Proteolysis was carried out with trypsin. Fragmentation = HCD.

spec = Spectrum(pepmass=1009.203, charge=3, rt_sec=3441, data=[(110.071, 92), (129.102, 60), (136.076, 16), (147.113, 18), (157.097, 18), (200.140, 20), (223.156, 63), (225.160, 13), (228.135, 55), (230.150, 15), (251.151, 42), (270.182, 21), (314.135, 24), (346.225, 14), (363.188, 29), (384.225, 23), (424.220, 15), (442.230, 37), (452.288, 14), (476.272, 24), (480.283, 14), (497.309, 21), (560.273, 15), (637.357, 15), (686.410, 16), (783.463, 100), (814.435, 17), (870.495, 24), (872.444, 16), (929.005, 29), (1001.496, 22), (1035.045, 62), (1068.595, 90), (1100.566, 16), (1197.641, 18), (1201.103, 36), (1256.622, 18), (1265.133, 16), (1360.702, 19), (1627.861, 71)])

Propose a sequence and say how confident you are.
GVLNLQSNMPDTKPGLYEPTSPPIITDK - fairly confident, 90%

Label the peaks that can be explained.
147.113 is y1; 363.188 is y3; 476.272 is y4; 686.410 is y6; 783.463 is y7; 870.495 is y8; 1068.595 is y10; 1197.641 is y11; 1360.702 is y12; 1627.861 is y15; 814.435 is y15++; 929.005 is y17++; 1035.045 is y19++; 1100.566 is y20++; 1201.103 is y22++; 1265.133 is y23++; 157.097 is b2; 270.182 is b3; 384.225 is b4; 497.309 is b5; 1256.622 is y23-NH3++; 480.283 is b5-NH3; 129.102 is a2; 200.140 is internal-LN-CO; 228.135 is internal-LN; 230.150 is internal-TK; 314.135 is internal-PDT; 442.230 is internal-PDTK; 560.273 is internal-PGLYE; 637.357 is internal-PPIITD; 136.076 is imm. Y

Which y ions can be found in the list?
y1, y3, y4, y6, y7, y8, y10, y11, y12, y15, y17, y19, y20, y22 and y23.

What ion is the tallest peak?
The signal at m/z 783.463 is annotated y7: the last 7 residues (PPIITDK), charge 1+.

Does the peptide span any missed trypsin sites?
Zero.

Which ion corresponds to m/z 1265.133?
That peak, m/z 1265.133, is y23++: the last 23 residues (QSNMPDTKPGLYEPTSPPIITDK), charge 2+.